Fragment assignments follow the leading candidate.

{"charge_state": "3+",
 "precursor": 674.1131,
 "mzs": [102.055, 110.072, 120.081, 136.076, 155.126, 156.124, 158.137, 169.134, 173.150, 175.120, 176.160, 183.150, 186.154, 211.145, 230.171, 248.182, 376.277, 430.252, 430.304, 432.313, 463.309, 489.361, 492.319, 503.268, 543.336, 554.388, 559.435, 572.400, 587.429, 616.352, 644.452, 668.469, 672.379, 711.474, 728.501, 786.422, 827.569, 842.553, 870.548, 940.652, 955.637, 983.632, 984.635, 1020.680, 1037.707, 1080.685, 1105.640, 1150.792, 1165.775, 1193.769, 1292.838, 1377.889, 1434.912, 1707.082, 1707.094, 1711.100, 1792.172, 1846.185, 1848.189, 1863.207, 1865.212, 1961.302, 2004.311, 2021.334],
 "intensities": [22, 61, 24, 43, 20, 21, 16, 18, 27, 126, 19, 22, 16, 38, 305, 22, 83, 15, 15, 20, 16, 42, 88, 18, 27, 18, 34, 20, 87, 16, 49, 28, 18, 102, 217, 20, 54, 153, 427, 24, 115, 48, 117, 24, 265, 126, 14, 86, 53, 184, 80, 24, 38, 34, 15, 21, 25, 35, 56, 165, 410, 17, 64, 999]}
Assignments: y_1 +R (175.120), y_4 +PVK[TMT6plex] (728.501), y_5 +V (827.569), y_6 +L (940.652), y_7 +P (1037.707), y_8 +L (1150.792), b_1 +[TMT6plex]-K[TMT6plex] (587.429), b_2 +G (644.452), b_4 +PE (870.548), b_5 +L (983.632), b_5++ (492.319), b_6 +P (1080.685), b_7 +L (1193.769), b_8 +V (1292.838), y_4-NH3 (711.474), y_7-NH3 (1020.680), a_1 (559.435), a_4 (842.553), a_5 (955.637), a_7 (1165.775), PVK[TMT6plex] internal (554.388), immonium E (102.055), tag ion (230.171)
Interpretation: [TMT6plex]-K[TMT6plex]GPELPLVPVK[TMT6plex]R
Estimated confidence: very strong, 99%
Modified residues: a TMT 6/10/11-plex tag on the N-terminus, a TMT 6/10/11-plex tag on K1 and a TMT 6/10/11-plex tag on K11 | Error: -0.1 ppm | Explained intensity: 50% | Backbone bonds with an ion: 8 of 11 | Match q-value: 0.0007 | Protein: U5 small nuclear ribonucleoprotein 40 kDa protein (SNRNP40, Q96DI7) | Residues: 8-19 | Species: Homo sapiens | Measured neutral mass: 2019.317 Da

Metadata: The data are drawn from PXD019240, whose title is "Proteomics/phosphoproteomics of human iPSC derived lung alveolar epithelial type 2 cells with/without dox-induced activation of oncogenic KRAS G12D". The specimen is from Homo sapiens. Experimental condition: strain: iPSC line with NKX2-1 GFP and SFTPC tdTomato reporters; material: iPSC-derived alveolar epithelial type 2 cells; genotype: doxycycline-inducible KRAS G12D in AAVS1; extract: whole proteome; tmt mix: doxycycline vs vehicle. Digested with trypsin. The peptides were measured on Q Exactive HF-X. The peak lists were processed by MaxQuant, which moves fragments of known charge to their 1+ m/z.